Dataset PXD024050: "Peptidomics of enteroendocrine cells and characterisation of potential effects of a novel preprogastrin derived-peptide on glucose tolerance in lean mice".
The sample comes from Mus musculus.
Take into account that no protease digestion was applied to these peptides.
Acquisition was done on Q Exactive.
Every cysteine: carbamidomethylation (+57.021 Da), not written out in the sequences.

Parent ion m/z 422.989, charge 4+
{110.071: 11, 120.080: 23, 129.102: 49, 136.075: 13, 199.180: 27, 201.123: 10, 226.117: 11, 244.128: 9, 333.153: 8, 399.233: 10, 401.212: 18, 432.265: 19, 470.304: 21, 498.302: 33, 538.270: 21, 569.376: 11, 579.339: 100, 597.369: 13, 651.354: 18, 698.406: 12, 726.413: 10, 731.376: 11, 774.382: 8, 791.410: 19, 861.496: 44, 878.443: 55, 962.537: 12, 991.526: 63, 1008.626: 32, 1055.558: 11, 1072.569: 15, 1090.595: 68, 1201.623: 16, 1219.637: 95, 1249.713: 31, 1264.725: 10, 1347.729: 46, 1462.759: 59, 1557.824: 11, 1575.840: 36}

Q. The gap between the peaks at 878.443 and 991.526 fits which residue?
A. The step is 113.083; leucine or isoleucine (L/I) has residue mass 113.084 and matches it.

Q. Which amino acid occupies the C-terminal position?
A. F, that is, phenylalanine.

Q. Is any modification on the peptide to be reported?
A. The answer is no.

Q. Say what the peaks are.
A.
  120.080 immonium F
  199.180 a2
  201.123 int. IS
  244.128 int. DK
  579.339 y4
  698.406 b6
  774.382 y6-NH3
  791.410 y6
  878.443 y7
  991.526 y8
  1090.595 y9
  1201.623 y10-H2O
  1219.637 y10
  1347.729 y11
  1462.759 y12
  1557.824 y13-H2O
  1575.840 y13

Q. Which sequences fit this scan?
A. LIDKEVISPDTRRF (near certain, 99%)

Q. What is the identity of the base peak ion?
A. The ion at m/z 579.339 is y4, corresponding to the last 4 residues (TRRF), charge 1+.

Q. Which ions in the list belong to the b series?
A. b6.

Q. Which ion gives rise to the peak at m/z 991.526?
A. Identity of m/z 991.526: y8 - the last 8 residues (ISPDTRRF), charge 1+.

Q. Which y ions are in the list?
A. y4, y6, y7, y8, y9, y10, y11, y12 and y13.